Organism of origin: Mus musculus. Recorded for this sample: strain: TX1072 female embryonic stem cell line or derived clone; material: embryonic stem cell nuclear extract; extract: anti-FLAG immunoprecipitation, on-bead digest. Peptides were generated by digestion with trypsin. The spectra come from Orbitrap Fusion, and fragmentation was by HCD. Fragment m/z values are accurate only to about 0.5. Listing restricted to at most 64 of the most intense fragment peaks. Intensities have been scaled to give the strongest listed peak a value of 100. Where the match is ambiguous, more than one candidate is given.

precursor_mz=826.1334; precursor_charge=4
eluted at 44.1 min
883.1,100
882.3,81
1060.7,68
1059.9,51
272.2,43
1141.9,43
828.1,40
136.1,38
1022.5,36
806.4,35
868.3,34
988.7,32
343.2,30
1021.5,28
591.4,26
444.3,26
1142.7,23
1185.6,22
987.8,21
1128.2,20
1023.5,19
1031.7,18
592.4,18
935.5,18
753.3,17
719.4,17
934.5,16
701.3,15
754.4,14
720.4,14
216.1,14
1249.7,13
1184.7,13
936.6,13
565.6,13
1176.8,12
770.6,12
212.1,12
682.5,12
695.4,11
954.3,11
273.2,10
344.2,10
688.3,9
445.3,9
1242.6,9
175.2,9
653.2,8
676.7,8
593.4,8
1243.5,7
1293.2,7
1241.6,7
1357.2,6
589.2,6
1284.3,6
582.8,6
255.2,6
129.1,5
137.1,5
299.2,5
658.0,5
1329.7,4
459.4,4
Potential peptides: {"GFRGGYDGYRPSFSNTPNSGYSQSQFTAPR": "almost certain, 99%"}
Modifications: none
Elemental formula: C145H205N43O47
Calculated mass: 3300.4973 Da
Bonds covered: 14 of 29
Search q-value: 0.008
From protein: Caprin-1 (Caprin1, Q60865)
Protein positions: 629-658
Neutral mass: 3300.504 Da
Fragment matches: 136.1 is immonium Y, 175.2 is y1, 255.2 is y2-NH3, 272.2 is y2, 343.2 is y3, 444.3 is y4, 445.3 is y4 isotope, 565.6 is b10++, 591.4 is y5, 719.4 is y6, 753.3 is b7, 770.6 is y14++, 806.4 is y7, 882.3 is b16++, 934.5 is y8, 1021.5 is y9, 1059.9 is b20++, 1184.7 is b22++, 1241.6 is y11